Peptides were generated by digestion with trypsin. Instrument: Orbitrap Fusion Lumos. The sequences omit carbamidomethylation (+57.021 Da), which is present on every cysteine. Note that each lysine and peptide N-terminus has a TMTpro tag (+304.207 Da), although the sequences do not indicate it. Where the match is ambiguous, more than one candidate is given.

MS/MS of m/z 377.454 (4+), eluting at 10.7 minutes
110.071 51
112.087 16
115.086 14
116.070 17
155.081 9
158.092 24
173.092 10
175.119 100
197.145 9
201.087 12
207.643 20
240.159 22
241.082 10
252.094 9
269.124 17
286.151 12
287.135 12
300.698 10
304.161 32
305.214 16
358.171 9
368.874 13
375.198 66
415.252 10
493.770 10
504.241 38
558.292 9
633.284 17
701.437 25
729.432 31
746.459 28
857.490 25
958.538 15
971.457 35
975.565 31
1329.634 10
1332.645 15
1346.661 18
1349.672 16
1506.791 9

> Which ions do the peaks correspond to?
112.087 imm. R-17 | 158.092 y1-17 | 173.092 int(EA-28) | 175.119 y1 | 201.087 int(EA) | 286.151 y2-18 | 287.135 y2-17 | 300.698 b2-17^2 | 304.161 y2 | 305.214 whole tag | 358.171 y3-17 | 375.198 y3 | 493.770 b5-17^2 | 504.241 y4 | 558.292 b6-17^2 | 633.284 y5 | 729.432 b3-17 | 746.459 b3 | 857.490 b4-17 | 1506.791 parent

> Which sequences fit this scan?
  RREQEEAER | firm, 99%

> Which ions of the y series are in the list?
y1, y2, y3, y4 and y5.

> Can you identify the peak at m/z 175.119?
It is y1 at m/z 175.119: the last residue (R), charge 1+.

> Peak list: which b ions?
b3.